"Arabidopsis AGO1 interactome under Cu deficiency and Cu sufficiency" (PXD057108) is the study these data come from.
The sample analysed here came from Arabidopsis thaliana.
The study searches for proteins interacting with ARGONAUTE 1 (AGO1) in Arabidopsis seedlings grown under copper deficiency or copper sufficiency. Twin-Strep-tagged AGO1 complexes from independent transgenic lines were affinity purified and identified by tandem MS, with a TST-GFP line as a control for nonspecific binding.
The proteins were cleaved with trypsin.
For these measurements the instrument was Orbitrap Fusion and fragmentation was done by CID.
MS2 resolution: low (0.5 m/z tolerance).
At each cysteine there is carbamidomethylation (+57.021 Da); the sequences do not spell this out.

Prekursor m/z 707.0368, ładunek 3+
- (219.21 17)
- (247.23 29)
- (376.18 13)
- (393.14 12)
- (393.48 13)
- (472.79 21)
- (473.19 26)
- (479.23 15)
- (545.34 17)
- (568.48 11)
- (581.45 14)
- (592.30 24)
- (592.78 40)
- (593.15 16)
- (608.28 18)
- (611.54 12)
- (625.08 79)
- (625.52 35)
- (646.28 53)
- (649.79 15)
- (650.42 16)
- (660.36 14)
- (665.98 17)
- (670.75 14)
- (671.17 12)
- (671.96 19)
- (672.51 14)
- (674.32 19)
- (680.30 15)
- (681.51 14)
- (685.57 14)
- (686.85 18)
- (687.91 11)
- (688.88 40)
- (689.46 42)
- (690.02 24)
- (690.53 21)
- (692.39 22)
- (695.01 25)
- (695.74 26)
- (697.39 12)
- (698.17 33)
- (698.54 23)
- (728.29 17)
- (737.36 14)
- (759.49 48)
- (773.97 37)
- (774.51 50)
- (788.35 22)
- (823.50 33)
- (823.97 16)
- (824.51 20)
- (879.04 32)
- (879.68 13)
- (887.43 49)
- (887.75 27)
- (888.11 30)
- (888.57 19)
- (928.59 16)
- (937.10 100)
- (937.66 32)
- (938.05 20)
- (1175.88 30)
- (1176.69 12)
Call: VFVQVDTDRDGKITGNQAR - confident
PTMs: none; Calculated mass: 2118.0818 Da; Precursor error: +3.2 ppm; Cleavages seen: 10 of 18; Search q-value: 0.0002; Observed mass: 2118.089 Da; Order not fixed by the main ion series: D6-T7, D8-D10, G11-K12, G15-R19
Assignments:
219.21  a_2
247.23  b_2
473.19  y_9^2
545.34  y_5
592.30  y_16^3
625.08  y_17^3
646.28  y_6
665.98  y_12^2
671.96  b_12-H2O^2
674.32  y_18^3
737.36  b_13^2
759.49  y_7
773.97  y_14^2
788.35  b_14^2
823.50  y_15^2
887.43  y_8 or y_16^2
937.10  y_17^2
1175.88  b_10
1176.69  b_10 13C